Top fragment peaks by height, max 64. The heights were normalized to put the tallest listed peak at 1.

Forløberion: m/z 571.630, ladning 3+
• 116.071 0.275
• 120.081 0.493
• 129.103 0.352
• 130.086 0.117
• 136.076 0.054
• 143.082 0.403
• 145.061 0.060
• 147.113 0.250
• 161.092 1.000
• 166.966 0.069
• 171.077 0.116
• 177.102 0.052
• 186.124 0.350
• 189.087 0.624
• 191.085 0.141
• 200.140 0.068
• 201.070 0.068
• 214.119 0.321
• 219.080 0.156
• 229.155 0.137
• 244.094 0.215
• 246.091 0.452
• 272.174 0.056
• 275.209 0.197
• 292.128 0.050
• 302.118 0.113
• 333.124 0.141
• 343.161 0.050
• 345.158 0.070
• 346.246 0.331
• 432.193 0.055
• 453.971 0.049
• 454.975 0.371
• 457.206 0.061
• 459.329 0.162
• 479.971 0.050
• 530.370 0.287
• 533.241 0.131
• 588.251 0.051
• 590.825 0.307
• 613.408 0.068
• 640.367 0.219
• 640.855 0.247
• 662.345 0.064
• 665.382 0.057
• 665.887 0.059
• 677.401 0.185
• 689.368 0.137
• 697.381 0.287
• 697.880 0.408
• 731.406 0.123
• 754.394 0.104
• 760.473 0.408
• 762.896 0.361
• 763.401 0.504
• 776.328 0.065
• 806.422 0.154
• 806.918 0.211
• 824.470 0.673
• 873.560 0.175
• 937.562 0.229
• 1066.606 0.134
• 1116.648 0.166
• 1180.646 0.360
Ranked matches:
1. TSMNVNEIFM[Oxidation]AIAKK 99%
Modified residues: oxidation on M10; Elemental formula: C74H125N19O23S2; Share of listed intensity explained: 84%; Organism: Homo sapiens; Precursor neutral mass: 1711.868 Da
Peak annotations: 147.113 [y1] | 275.209 [y2] | 346.246 [y3] | 459.329 [y4] | 530.370 [y5] | 677.401 [y6] | 824.470 [y7] | 937.562 [y8] | 1066.606 [y9] | 1180.646 [y10] | 590.825 [y10^2] | 640.367 [y11^2] | 697.381 [y12^2] | 762.896 [y13^2] | 806.422 [y14^2] | 189.087 [b2] | 533.241 [b5] | 776.328 [b7] | 129.103 [y1-H2O] | 130.086 [y1-NH3] | 613.408 [y6-CH4SO] | 760.473 [y7-CH4SO] | 873.560 [y8-CH4SO] | 1116.648 [y10-CH4SO] | 665.382 [y12-CH4SO^2] | 754.394 [y13-NH3^2] | 171.077 [b2-H2O] | 302.118 [b3-H2O] | 161.092 [a2] | 292.128 [a3] | 186.124 [internal NV-CO] | 191.085 [internal SM-CO] | 200.140 [internal AK] | 201.070 [internal SM-H2O] | 214.119 [internal NV] | 219.080 [internal SM] | 244.094 [internal NE] | 246.091 [internal MN] | 333.124 [internal SMN] | 343.161 [internal VNE] | 345.158 [internal MNV] | 432.193 [internal SMNV] | 457.206 [internal NVNE] | 120.081 [Imm-F] | 665.887 [y12-CH4SO^2 13C] | 697.880 [y12^2 13C] | 763.401 [y13^2 13C] | 806.918 [y14^2 13C]

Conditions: The specimen is from Homo sapiens. Digestion was done with trypsin. Fragmentation by HCD.